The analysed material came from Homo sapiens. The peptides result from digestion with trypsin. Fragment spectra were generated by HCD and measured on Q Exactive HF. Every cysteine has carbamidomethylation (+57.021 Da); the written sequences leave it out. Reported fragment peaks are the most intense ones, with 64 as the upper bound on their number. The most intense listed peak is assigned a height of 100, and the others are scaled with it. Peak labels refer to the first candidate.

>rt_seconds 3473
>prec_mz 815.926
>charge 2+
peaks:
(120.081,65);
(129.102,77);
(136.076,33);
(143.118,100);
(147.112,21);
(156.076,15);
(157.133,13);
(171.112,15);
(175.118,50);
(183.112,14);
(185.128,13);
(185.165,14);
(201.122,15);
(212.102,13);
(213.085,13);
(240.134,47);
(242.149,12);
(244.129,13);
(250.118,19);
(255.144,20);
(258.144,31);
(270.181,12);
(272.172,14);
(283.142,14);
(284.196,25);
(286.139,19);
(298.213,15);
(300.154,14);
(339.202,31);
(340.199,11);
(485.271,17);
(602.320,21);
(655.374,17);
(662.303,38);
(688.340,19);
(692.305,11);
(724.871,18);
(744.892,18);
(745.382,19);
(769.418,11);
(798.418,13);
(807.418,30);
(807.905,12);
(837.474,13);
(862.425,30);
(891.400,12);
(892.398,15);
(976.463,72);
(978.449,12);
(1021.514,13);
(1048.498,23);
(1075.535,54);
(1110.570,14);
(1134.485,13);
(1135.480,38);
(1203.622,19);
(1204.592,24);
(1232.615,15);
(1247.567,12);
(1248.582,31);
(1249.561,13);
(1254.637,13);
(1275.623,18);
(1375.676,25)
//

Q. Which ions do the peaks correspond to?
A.
| m/z | ion |
|---|---|
| 175.118 | y1 +R |
| 662.303 | y6 |
| 862.425 | y8 +SL |
| 976.463 | y9 +N |
| 1075.535 | y10 +V |
| 1203.622 | y11 +K |
| 602.320 | y11 2+ |
| 1375.676 | y13 +GD |
| 688.340 | y13 2+ |
| 744.892 | y14 2+ +L |
| 655.374 | b7 |
| 769.418 | b8 +N |
| 485.271 | b10 2+ +SL |
| 807.418 | parent-NH3 2+ |
| 240.134 | internal-SLG-H2O |
| 242.149 | internal-ALG |
| 258.144 | internal-SLG |
| 286.139 | internal-LGD |
| 300.154 | internal-LGE |

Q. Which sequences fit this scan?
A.
* AALGDKVNSLGETAER (prob. 0.99)

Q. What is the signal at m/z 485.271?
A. The peak at m/z 485.271 belongs to b10 2+, i.e. the first 10 residues (AALGDKVNSL), charge 2+.

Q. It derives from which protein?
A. Spectrin alpha chain, non-erythrocytic 1 (SPTAN1, Q13813), residues 1283 to 1298.